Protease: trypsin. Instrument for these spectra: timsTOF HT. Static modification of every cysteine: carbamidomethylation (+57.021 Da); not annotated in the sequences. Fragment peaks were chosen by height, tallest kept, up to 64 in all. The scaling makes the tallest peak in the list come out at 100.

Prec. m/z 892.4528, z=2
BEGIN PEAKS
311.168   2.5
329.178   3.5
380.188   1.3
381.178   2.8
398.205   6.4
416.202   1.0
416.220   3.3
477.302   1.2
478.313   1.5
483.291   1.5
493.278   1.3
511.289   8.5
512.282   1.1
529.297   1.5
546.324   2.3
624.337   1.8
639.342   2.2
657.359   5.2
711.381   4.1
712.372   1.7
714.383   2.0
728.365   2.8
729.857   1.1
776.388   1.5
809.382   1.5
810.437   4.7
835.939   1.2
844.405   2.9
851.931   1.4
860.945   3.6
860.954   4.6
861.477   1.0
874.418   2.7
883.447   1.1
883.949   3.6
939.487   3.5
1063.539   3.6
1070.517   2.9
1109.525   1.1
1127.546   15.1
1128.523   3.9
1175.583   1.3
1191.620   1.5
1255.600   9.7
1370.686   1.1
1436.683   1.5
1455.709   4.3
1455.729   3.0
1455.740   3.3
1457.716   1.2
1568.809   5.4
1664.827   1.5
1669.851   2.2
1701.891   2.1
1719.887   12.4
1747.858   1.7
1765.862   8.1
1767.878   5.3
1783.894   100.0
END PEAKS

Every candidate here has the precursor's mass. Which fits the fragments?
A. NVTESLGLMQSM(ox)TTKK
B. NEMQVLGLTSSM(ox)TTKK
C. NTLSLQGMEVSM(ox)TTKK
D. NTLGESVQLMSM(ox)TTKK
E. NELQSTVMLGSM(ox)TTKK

Final answer: C, NTLSLQGMEVSM(ox)TTKK.

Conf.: 0.99
Fragment matches:
- b(3)-18, 311.168
- b(3), 329.178
- b(4)-18, 398.205
- b(4), 416.220
- y(4), 477.302
- b(5)-18, 511.289
- b(5), 529.297
- y(5), 624.337
- b(6)-18, 639.342
- b(6), 657.359
- y(6), 711.381
- b(7), 714.383
- y(13)^2, 728.365
- y(14)-17^2, 776.388
- y(7), 810.437
- parent-18^2, 883.447
- parent-17^2, 883.949
- y(8), 939.487
- y(10)-64, 1063.539
- y(9), 1070.517
- y(10)-18, 1109.525
- y(10), 1127.546
- y(11), 1255.600
- y(13), 1455.709
- y(14), 1568.809
- y(15), 1669.851
- parent, 1783.894